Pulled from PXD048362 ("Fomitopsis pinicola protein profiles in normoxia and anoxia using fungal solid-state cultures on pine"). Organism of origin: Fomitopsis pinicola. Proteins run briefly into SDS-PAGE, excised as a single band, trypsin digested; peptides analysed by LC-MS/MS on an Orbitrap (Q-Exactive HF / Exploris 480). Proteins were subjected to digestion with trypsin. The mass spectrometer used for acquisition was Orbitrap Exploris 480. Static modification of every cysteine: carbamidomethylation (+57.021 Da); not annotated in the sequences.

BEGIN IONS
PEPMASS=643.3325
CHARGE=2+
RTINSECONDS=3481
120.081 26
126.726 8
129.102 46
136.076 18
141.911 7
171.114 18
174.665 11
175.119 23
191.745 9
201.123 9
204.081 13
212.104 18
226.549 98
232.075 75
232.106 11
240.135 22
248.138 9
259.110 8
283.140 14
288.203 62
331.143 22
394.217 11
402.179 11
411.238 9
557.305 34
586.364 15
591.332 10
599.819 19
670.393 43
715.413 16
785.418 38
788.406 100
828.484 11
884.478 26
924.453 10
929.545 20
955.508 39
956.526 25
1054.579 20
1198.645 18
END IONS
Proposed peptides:
#1 ACVAVDLPGDIR, 99%
PTMs: only the fixed ones
Molecular formula: C54H92N16O18S
Error: +0.6 ppm
Intensity explained: 42%
Precursor neutral mass: 1284.650 Da
Marked peaks:
171.114 → VA internal
175.119 → y1
204.081 → a2
232.075 → b2
288.203 → y2
331.143 → b3
402.179 → b4
557.305 → y5
670.393 → y6
785.418 → y7
884.478 → y8
955.508 → y9
1054.579 → y10